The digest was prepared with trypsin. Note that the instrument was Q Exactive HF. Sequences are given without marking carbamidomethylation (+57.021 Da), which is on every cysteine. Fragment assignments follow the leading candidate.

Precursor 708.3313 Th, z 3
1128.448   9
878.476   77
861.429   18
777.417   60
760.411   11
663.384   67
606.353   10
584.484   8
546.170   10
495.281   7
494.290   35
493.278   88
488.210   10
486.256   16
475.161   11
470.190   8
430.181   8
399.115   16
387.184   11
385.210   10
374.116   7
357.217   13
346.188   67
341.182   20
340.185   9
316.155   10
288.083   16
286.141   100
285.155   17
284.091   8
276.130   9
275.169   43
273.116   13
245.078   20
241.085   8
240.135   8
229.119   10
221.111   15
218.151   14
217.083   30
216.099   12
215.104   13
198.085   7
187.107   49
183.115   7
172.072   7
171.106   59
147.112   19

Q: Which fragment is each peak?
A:
y1 147.112
y2 218.151
y3 275.169
y5 493.278
y6 606.353
y7 663.384
y8 777.417
y9 878.476
b3 286.141
b4 385.210
b5 486.256
y8-NH3 760.411
b11-H2O 1128.448
int. NG 172.072
int. DV-CO 187.107
int. DV 215.104
int. TN 216.099
int. TD 217.083
int. LD 229.119
int. DE 245.078
int. NGI 285.155
int. GDD 288.083

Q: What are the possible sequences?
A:
#1 GLDVTDEEGDDVTNGIFAGAK	99%

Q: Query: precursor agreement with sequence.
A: Calculated m/z 708.3307 implies an error of +0.9 ppm.

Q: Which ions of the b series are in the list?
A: b3, b4 and b5.

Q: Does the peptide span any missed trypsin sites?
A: None.